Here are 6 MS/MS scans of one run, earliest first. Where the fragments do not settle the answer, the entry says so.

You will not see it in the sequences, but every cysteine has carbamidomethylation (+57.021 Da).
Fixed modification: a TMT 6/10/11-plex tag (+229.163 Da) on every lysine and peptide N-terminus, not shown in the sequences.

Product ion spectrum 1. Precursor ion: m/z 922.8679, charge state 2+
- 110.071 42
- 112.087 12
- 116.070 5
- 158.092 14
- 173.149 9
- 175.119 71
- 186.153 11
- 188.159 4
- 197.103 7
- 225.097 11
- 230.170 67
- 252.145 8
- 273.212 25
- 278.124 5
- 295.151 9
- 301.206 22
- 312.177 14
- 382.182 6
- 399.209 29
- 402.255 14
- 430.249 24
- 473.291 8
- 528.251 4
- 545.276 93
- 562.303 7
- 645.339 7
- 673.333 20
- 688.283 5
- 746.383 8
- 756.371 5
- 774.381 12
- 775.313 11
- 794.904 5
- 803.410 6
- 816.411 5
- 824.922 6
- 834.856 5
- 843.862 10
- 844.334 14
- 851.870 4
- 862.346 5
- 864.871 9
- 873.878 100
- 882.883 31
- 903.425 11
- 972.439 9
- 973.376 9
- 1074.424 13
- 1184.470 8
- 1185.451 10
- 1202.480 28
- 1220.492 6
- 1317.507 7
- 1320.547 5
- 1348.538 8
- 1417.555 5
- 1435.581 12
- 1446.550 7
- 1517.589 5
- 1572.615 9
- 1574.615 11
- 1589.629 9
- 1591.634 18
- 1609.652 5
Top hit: AEDQTES[Phospho]SCESHR (good)
Measured neutral mass: 1843.721 Da
Identified fragments:
- imm(H), 110.07
- imm(R-NH3), 112.09
- y1-NH3, 158.09
- y1, 175.12
- int SH-CO, 197.10
- int SH, 225.10
- cleaved tag, 230.17
- a1, 273.21
- y2-NH3, 295.15
- b1, 301.21
- y2, 312.18
- y3-NH3, 382.18
- y3, 399.21
- a2, 402.26
- b2, 430.25
- y4, 528.25
- b3, 545.28
- a4, 645.34
- b4, 673.33
- y5, 688.28
- a5, 746.38
- b5-H2O, 756.37
- b5, 774.38
- y6, 775.31
- y7-H3PO4, 844.33
- precursor-H3PO4++, 873.88
- b6, 903.43
- b7-H3PO4, 972.44
- y8-H3PO4, 973.38
- y9-H3PO4, 1074.42
- y10-H3PO4, 1202.48
- b10-H3PO4, 1348.54
- b11-H3PO4, 1435.58

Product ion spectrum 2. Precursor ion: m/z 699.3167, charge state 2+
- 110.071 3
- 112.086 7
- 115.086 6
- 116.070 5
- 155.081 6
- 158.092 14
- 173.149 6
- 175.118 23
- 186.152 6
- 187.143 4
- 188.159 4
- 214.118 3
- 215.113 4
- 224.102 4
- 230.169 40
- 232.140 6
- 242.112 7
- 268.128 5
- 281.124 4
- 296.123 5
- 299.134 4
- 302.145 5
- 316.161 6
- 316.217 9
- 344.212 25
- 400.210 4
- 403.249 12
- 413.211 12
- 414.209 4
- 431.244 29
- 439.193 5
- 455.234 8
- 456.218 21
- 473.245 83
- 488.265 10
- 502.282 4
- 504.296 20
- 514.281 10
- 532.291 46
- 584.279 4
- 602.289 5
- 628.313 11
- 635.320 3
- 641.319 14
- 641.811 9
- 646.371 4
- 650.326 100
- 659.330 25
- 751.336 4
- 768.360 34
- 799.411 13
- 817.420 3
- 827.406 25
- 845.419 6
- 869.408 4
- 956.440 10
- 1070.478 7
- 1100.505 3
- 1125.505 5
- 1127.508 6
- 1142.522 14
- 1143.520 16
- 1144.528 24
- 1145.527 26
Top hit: NSTPS[Phospho]EPGSGR (firm)
Measured neutral mass: 1396.619 Da
Identified fragments:
- imm(R-NH3), 112.09
- int PG, 155.08
- y1-NH3, 158.09
- y1, 175.12
- y2-NH3, 215.11
- int PGS-H2O, 224.10
- cleaved tag, 230.17
- y2, 232.14
- int PGS, 242.11
- int PGSG, 299.13
- y3-NH3, 302.15
- a1, 316.22
- b1, 344.21
- a2, 403.25
- b2, 431.24
- y5-H2O, 455.23
- y5-NH3, 456.22
- y5, 473.25
- a3, 504.30
- b3-H2O, 514.28
- b3, 532.29
- y6-H2O, 584.28
- y6, 602.29
- precursor-H3PO4++, 650.33
- y8-H3PO4, 768.36
- b6-H3PO4, 827.41
- y9-H3PO4, 869.41
- y10-H3PO4, 956.44

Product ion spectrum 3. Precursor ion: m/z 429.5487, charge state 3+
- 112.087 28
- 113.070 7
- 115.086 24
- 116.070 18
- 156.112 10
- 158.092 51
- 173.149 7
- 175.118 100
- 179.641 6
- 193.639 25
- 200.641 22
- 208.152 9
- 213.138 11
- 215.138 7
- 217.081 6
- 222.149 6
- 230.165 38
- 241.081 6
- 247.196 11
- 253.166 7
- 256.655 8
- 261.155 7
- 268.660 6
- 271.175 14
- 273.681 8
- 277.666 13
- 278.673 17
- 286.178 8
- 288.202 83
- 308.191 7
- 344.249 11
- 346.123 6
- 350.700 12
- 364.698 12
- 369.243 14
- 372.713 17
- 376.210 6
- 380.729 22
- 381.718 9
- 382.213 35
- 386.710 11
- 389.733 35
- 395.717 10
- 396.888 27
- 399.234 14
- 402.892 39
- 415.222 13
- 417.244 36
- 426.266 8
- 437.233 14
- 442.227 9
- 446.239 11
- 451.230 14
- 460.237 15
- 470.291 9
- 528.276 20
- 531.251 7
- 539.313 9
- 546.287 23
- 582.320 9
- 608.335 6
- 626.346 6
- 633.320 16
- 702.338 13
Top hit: RTS[Phospho]SEELR (good)
Measured neutral mass: 1285.624 Da
Identified fragments:
- imm(R-NH3), 112.09
- y1-NH3, 158.09
- y1, 175.12
- b1++, 193.64
- int SE, 217.08
- y2-NH3, 271.18
- b3-H3PO4++, 278.67
- y2, 288.20
- int SEE, 346.12
- b5-H3PO4++, 386.71
- precursor-H3PO4+++, 396.89
- y3-H2O, 399.23
- y3, 417.24
- b6-H3PO4++, 451.23
- b2-NH3, 470.29
- y4-H2O, 528.28
- y4, 546.29
- y5, 633.32
- y6-H3PO4, 702.34

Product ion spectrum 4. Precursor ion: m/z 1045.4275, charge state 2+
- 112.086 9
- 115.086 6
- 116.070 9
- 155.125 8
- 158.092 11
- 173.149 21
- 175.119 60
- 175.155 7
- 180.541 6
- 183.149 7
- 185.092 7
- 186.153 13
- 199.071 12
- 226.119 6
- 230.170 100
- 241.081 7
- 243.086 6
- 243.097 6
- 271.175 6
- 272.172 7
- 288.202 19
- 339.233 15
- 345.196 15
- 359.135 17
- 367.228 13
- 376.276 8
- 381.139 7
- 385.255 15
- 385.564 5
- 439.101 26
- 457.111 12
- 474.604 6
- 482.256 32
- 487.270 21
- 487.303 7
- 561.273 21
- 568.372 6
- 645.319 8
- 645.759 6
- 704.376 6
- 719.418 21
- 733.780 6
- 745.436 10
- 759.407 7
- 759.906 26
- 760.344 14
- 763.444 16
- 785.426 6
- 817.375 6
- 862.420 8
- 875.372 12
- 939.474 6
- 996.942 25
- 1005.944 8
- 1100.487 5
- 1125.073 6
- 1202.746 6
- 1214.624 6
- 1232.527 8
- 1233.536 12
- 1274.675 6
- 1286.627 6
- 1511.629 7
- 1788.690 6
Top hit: HDYDDS[Phospho]SEEQSAEIR (tentative) / HDYDDSS[Phospho]EEQSAEIR (tentative) / HDYDDSSEEQS[Phospho]AEIR (speculative)
Measured neutral mass: 2088.840 Da
Identified fragments (first sequence):
- imm(R-NH3), 112.09
- y1-NH3, 158.09
- y1, 175.12
- cleaved tag, 230.17
- y2-NH3, 271.18
- y2, 288.20
- a1, 339.23
- b1, 367.23
- b2, 482.26
- b3, 645.32
- b4, 760.34
- b5, 875.37
- y11-H3PO4, 1232.53
- y11-H3PO4 M+1, 1233.54

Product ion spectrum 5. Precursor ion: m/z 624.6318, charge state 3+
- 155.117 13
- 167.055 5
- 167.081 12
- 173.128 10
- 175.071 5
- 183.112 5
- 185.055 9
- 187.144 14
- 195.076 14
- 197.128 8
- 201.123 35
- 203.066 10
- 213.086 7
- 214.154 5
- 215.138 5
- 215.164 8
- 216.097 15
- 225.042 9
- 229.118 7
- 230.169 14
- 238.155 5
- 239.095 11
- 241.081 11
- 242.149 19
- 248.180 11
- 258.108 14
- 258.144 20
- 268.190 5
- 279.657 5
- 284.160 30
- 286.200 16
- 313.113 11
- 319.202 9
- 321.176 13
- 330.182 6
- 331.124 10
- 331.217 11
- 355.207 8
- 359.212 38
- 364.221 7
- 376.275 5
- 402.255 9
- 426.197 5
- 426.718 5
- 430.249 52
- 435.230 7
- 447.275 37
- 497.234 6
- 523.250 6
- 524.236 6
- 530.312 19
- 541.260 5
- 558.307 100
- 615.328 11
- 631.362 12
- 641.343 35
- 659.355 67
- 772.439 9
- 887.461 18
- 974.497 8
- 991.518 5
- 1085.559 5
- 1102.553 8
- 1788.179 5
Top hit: EAQTLDSQIQETS[Phospho]I (fair) / EAQTLDSQIQET[Phospho]SI (speculative)
Measured neutral mass: 1870.874 Da
Identified fragments (first sequence):
- int DS-CO, 175.07
- int DS-H2O, 185.06
- int TL-CO, 187.14
- int TL-H2O, 197.13
- y2-H3PO4, 201.12
- int DS, 203.07
- int QI-CO, 214.15
- int TL, 215.14
- int SQ, 216.10
- int LD, 229.12
- cleaved tag, 230.17
- int QI, 242.15
- int QE, 258.11
- int DSQ-H2O, 313.11
- int DSQ, 331.12
- a1, 331.22
- b1, 359.21
- a2, 402.26
- b2, 430.25
- a3, 530.31
- b3, 558.31
- a4, 631.36
- b4-H2O, 641.34
- b4, 659.36
- b5, 772.44
- b6, 887.46
- b7, 974.50
- b8, 1102.55

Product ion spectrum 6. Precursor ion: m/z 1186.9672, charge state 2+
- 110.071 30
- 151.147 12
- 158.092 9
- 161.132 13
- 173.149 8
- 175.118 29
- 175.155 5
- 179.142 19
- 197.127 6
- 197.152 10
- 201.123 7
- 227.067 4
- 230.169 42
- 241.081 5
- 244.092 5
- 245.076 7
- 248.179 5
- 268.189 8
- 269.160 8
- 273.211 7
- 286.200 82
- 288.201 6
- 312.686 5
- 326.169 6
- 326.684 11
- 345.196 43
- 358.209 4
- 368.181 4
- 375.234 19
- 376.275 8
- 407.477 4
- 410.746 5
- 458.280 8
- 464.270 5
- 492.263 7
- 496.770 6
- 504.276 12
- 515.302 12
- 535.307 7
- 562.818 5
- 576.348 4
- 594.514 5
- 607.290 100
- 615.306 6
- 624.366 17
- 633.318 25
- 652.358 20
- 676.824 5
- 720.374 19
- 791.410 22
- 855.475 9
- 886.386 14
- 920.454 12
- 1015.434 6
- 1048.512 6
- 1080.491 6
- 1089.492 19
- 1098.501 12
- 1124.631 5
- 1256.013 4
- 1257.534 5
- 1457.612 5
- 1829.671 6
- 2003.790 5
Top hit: DFDIAEQNES[Phospho]S[Phospho]DEESLR (firm)
Measured neutral mass: 2371.920 Da
Identified fragments:
- y1-NH3, 158.09
- y1, 175.12
- cleaved tag, 230.17
- y2, 288.20
- b1, 345.20
- y3-NH3, 358.21
- y3, 375.23
- a2, 464.27
- b2, 492.26
- y4, 504.28
- b3, 607.29
- y5-H2O, 615.31
- y5, 633.32
- b4, 720.37
- b5, 791.41
- b6, 920.45
- b7, 1048.51

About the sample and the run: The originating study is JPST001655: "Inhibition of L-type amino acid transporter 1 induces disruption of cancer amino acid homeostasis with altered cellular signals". Sample from Homo sapiens. Tryptic phosphopeptides enriched by Fe(III)-IMAC, TMT 10-plex labeled, mixed, high pH C18 fractionated; nano LC-MS/MS on Q Exactive, MS2-based TMT quantitation. Experimental condition: material: biliary tract cancer cells; strain: KKU-100; time: 15 min; extract: Fe(III)-IMAC phosphopeptide enrichment. Enzymatic digestion was performed using trypsin. The instrument was Q Exactive.